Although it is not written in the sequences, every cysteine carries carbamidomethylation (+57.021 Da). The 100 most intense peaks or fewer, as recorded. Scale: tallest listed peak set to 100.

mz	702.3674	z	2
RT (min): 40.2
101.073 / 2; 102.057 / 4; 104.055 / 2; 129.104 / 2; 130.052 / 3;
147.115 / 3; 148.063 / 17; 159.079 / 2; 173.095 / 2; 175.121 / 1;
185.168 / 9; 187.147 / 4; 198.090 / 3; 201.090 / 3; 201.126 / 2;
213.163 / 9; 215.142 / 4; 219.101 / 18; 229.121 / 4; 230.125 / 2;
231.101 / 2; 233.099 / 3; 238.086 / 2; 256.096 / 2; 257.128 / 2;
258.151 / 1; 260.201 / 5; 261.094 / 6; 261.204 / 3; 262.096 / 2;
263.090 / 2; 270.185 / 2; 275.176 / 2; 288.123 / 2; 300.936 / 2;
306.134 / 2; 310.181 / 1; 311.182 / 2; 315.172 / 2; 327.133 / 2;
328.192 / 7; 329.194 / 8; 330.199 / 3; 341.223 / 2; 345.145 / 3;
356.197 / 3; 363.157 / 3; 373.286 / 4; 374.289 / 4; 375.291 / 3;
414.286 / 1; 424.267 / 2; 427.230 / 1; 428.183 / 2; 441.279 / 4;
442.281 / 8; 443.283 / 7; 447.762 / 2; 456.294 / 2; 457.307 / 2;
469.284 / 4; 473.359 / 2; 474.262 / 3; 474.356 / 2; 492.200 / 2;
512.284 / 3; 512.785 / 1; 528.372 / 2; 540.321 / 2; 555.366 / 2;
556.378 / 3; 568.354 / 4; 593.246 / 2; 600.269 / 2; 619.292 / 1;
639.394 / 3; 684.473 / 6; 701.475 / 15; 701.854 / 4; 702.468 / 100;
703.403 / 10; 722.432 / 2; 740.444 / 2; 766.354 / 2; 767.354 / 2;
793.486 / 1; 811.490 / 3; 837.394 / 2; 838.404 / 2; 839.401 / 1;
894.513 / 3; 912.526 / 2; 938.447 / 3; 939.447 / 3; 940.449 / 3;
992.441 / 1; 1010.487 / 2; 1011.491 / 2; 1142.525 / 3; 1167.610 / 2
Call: LVGAQVATATEGSAE
Probability: 99%
Modified residues: none
Elemental formula: C58H98N16O24
Calculated mass: 1402.6940 Da
Precursor mass error: +18.7 ppm
Bonds covered: 13 of 14
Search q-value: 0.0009
Organism: Brochothrix thermosphacta
Measured neutral mass: 1402.720 Da
Peak labels: 219.10 is y2; 148.06 is y1; 185.17 is a2; 213.16 is b2; 102.06 is imm E; 568.35 is b6; 469.28 is b5; 356.20 is internal VGAQ; 639.39 is b7; 345.15 is y4-H2O; 130.05 is y1-H2O; 363.16 is y4; 894.51 is b10-H2O; 201.09 is y2-H2O; 257.13 is internal GAQ; 492.20 is y5; 341.22 is b4; 270.19 is b3; 593.25 is y6; 288.12 is y3-H2O; 306.13 is y3; 740.44 is b8; 101.07 is imm Q; 912.53 is b10; 1167.61 is b13-H2O; 722.43 is b8-H2O
Likely interfering peptide: MEMATAFNNSER, 2+, precursor 700.81. Ions: 175.12 is y1; 261.09 is b2; 619.29 is y5; 766.35 is y6; 837.39 is y7; 938.45 is y8

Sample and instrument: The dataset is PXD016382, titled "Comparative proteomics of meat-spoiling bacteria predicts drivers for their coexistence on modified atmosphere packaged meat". Digestion of the proteins employed trypsin. For these measurements the instrument was Q Exactive HF-X and fragmentation was done by HCD.